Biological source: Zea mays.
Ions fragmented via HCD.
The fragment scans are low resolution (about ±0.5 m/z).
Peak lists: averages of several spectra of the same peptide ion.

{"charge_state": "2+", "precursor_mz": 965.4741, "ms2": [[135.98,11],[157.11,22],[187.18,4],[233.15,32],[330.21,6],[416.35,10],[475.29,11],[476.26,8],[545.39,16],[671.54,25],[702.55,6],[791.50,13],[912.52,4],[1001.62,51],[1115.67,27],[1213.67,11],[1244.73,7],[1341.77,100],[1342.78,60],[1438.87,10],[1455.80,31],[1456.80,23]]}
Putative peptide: TMEINPENPIMDELRK
Estimated confidence: 0.99
Calculated monoisotopic mass: 1928.9336 Da; Share of listed intensity explained: 86%; Bonds covered: 9 of 15; Residues the ladder does not order: T1-M2, E3-I4, P9-I10, M11-D12, L14-K16
Explained peaks: b2 at 233.15, y3 at 416.35, b4 at 475.29, y4 at 545.39, y11++ at 671.54, y6 at 791.50, b8-NH3 at 912.52, y8 at 1001.62, y9 at 1115.67, y10 at 1244.73, y11 at 1341.77, y11 13C at 1342.78, y12-NH3 at 1438.87, y12 at 1455.80, y12 13C at 1456.80